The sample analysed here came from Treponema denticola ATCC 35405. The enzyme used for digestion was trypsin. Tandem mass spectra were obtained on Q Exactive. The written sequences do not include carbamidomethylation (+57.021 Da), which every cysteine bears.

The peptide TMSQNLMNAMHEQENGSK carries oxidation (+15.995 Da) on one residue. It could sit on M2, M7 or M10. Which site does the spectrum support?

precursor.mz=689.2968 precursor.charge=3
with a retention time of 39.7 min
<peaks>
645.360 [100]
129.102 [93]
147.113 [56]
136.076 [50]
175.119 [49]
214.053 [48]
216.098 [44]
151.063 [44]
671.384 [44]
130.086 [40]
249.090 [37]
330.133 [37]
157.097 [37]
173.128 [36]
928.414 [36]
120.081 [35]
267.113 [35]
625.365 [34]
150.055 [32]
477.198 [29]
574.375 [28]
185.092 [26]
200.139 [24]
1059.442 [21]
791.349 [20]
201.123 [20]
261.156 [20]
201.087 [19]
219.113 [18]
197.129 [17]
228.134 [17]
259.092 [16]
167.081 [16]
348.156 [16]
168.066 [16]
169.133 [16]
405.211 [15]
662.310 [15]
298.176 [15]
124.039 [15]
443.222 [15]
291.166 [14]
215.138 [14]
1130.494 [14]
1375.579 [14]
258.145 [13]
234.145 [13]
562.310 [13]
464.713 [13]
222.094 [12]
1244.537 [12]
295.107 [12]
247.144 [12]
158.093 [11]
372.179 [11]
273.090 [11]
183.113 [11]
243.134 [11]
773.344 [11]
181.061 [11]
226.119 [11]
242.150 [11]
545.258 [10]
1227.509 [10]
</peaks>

The position is M2, as in TM[Oxidation]SQNLMNAMHEQENGSK. b2 at 249.090 and y12 at 1375.579: consistent with M2, not with M7. The evidence from b2 at 249.090, y9 at 1059.442 and y10 at 1130.494 fits M2 and not M10.

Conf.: 99%
Assigned peaks: 129.102 y1-H2O, 147.113 y1, 130.086 y1-NH3, 249.090 b2, 928.414 y8, 185.092 b2-CH4SO, 1059.442 y9, 791.349 y7, 405.211 y4, 662.310 y6, 443.222 internal SQNL, 291.166 y3, 1130.494 y10, 1375.579 y12, 234.145 y2, 464.713 y8++, 1244.537 y11, 773.344 y7-H2O, 1227.509 y11-NH3